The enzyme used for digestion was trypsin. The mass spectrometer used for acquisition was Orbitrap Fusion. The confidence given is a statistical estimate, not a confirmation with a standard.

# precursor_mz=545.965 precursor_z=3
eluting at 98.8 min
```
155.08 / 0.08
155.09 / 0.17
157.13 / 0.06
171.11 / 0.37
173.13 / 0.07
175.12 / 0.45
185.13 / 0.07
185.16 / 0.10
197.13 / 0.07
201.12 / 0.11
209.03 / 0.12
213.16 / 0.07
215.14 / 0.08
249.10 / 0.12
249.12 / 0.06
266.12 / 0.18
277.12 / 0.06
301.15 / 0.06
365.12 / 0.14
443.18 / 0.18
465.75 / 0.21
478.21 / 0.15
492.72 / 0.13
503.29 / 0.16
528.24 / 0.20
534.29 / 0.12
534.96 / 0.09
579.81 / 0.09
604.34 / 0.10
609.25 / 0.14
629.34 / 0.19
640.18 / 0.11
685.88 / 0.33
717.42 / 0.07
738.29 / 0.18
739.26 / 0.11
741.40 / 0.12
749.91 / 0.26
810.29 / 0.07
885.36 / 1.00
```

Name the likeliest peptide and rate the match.
HQLVIDELERLDR, 99%

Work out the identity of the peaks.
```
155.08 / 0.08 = none
155.09 / 0.17 = none
157.13 / 0.06 = none
171.11 / 0.37 = none
173.13 / 0.07 = none
175.12 / 0.45 = y1
185.13 / 0.07 = none
185.16 / 0.10 = none
197.13 / 0.07 = none
201.12 / 0.11 = none
209.03 / 0.12 = none
213.16 / 0.07 = none
215.14 / 0.08 = none
249.10 / 0.12 = b2-17
249.12 / 0.06 = none
266.12 / 0.18 = b2
277.12 / 0.06 = none
301.15 / 0.06 = none
365.12 / 0.14 = none
443.18 / 0.18 = none
465.75 / 0.21 = y7(2+)
478.21 / 0.15 = none
492.72 / 0.13 = none
503.29 / 0.16 = none
528.24 / 0.20 = none
534.29 / 0.12 = none
534.96 / 0.09 = none
579.81 / 0.09 = y9(2+)
604.34 / 0.10 = none
609.25 / 0.14 = none
629.34 / 0.19 = y10(2+)
640.18 / 0.11 = none
685.88 / 0.33 = y11(2+)
717.42 / 0.07 = none
738.29 / 0.18 = none
739.26 / 0.11 = none
741.40 / 0.12 = y12-17(2+)
749.91 / 0.26 = y12(2+)
810.29 / 0.07 = none
885.36 / 1.00 = none
```